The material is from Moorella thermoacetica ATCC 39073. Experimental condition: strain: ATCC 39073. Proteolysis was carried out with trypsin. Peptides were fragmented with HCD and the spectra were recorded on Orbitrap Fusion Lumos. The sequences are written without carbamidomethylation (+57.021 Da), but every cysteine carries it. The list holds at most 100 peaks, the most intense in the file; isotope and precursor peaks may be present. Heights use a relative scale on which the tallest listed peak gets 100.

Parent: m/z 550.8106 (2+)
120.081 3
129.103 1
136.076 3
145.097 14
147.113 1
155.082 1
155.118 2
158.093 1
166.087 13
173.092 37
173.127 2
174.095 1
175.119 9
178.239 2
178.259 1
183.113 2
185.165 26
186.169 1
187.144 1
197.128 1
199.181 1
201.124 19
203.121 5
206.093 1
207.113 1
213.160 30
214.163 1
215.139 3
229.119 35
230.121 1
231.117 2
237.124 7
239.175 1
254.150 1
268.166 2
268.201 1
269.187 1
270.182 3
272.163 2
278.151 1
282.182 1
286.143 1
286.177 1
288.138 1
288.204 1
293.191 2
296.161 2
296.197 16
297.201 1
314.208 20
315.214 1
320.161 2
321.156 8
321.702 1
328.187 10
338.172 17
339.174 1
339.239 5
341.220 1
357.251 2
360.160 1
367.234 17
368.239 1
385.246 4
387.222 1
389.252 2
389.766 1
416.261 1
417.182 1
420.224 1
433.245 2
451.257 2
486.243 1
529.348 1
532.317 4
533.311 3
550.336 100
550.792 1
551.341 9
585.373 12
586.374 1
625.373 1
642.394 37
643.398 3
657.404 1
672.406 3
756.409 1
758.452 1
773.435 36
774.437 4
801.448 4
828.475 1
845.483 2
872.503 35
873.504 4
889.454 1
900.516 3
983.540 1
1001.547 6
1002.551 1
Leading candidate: VEVMGPVTLR (secure, 99%)
Modified residues: none
Molecular formula: C48H85N13O14S
Error: +0.6 ppm
Share of listed intensity explained: 44%
Neutral mass: 1099.607 Da
Order not shown by the fragments: P6-V7
Interpreted peaks: int GP (155.082) | y1-NH3+ (158.093) | y1+ (175.119) | int TL-CO (187.144) | int PV (197.128) | a2+ (201.124) | int VM-CO (203.121) | int TL (215.139) | b2+ (229.119) | b2+ iso1 (230.121) | int VM (231.117) | int GPV (254.150) | int VMG (288.138) | y2+ (288.204) | y5++ (293.191) | int VTL-H2O (296.197) | int VTL-H2O iso1 (297.201) | int VTL (314.208) | int VTL iso1 (315.214) | y6++ (321.702) | b3+ (328.187) | int EVM (360.160) | y7++ (387.222) | y3+ (389.252) | int EVMG (417.182) | y5+ (585.373) | y5+ iso1 (586.374) | y6-NH3+ (625.373) | y6+ (642.394) | y6+ iso1 (643.398) | y7-NH3+ (756.409) | y7+ (773.435) | y7+ iso1 (774.437) | y8+ (872.503) | y8+ iso1 (873.504) | y9-H2O+ (983.540) | y9+ (1001.547) | y9+ iso1 (1002.551)